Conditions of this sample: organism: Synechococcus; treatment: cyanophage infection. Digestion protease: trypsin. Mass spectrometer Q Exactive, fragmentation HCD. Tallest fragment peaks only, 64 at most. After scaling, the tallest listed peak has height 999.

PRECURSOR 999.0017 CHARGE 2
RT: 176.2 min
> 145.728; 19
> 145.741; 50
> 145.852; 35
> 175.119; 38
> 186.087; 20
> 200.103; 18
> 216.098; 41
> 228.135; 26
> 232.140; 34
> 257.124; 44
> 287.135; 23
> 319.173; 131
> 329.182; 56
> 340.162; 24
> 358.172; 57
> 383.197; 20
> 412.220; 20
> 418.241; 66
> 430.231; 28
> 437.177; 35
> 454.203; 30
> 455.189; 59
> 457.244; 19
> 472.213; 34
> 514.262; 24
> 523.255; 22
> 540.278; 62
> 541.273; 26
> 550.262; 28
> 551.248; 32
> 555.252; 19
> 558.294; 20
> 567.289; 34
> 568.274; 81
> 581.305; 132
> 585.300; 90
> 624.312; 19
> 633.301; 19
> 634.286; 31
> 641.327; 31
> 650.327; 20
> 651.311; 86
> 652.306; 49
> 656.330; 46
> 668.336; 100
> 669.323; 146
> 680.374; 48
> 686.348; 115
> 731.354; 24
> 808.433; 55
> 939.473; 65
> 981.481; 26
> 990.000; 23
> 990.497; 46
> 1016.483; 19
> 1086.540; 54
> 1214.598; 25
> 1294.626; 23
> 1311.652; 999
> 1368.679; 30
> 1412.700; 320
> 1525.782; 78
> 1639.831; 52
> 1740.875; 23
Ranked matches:
  AGQTNLTPQFMQVYVSGR	0.99
Chemical formula: C87H137N25O27S
Calculated monoisotopic mass: 1995.9836 Da
Mass error: +2.6 ppm
Matched intensity: 81%
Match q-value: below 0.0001
Order taken from the database: A1-Q3
Fragment ions:
175.119  y1
232.140  y2
319.173  y3
418.241  y4
581.305  y5
680.374  y6
808.433  y7
939.473  y8
1086.540  y9
1214.598  y10
1311.652  y11
656.330  y11++
1412.700  y12
1525.782  y13
1639.831  y14
1740.875  y15
257.124  b3
358.172  b4
472.213  b5
585.300  b6
686.348  b7
1294.626  y11-NH3
340.162  b4-H2O
454.203  b5-H2O
455.189  b5-NH3
567.289  b6-H2O
568.274  b6-NH3
668.336  b7-H2O
669.323  b7-NH3
990.000  parent-H2O++
186.087  internal GQ
216.098  internal TN
228.135  internal NL
287.135  internal GQT
329.182  internal TNL
430.231  internal TNLT
457.244  internal QTNL
731.354  internal PQFMQV
990.497  parent-H2O++ 13C